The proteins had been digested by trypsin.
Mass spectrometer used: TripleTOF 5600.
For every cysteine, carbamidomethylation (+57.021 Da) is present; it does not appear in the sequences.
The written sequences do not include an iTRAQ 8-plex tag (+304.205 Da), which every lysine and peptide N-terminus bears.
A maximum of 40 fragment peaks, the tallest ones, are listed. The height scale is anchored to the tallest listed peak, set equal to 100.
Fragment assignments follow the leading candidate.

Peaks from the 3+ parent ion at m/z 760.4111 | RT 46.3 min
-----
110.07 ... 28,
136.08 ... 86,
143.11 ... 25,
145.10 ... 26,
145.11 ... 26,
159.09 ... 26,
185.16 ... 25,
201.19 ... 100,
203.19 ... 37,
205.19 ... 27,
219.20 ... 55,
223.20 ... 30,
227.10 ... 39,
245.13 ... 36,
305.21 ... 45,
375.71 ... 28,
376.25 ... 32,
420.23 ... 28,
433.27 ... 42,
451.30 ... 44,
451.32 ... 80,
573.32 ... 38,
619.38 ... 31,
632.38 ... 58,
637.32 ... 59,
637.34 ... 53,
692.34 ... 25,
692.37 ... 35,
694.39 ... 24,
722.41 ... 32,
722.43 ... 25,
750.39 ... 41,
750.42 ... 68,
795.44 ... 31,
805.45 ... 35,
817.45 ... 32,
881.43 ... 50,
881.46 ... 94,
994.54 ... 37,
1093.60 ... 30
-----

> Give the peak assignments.
y1 +K (451.32), y4 +TNE (795.44), b2 +GA (433.27), b4 +M(+15.99)G (637.34), b5 +I (750.42), b6 +M (881.46), b7 +L (994.54), b8 +V (1093.60), immonium Y (136.08), intact tag (305.21)

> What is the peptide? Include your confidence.
GAM(+15.99)GIMLVYDITNEK
Posterior probability: 0.99
Not ruled out: n/a

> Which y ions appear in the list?
y1 and y4.

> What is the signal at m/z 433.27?
You are looking at b2 at m/z 433.27, which corresponds to the first 2 residues (GA), charge 1+.